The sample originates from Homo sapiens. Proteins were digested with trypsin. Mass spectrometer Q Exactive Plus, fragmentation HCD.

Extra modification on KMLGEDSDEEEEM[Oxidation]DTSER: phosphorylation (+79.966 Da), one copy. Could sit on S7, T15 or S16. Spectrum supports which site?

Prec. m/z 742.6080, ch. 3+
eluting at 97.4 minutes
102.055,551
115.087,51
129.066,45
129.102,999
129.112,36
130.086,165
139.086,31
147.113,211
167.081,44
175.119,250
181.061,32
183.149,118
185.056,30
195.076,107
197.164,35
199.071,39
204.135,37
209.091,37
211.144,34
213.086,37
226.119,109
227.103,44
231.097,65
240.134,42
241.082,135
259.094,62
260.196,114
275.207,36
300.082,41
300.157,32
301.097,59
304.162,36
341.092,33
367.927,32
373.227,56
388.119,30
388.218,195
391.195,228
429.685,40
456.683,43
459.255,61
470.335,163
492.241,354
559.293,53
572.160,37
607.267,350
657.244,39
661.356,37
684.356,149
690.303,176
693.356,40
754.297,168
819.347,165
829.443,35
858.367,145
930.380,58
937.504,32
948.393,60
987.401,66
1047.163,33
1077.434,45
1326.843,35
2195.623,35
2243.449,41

The modified residue is S7: KMLGEDS[Phospho]DEEEEM[Oxidation]DTSER. Placement on S7 fits y_4 at 492.241, y_5 at 607.267 and y_6 at 754.297; placement on T15 does not. Ion(s) y_3 at 391.195, y_4 at 492.241 and y_5 at 607.267: match for S7, no match for S16.

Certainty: very strong, 99%
Fragment assignments: 102.055 imm(E), 492.241 y_4, 607.267 y_5, 175.119 y_1, 391.195 y_3, 690.303 y_6-CH4SO, 754.297 y_6, 819.347 y_7-CH4SO, 858.367 b_8-H3PO4, 987.401 b_9-H3PO4, 948.393 y_8-CH4SO, 373.227 b_3, 559.293 b_5, 1077.434 y_9-CH4SO, 429.685 b_8-H3PO4++, 129.112 imm(R), 304.162 y_2, 300.157 int(LGE)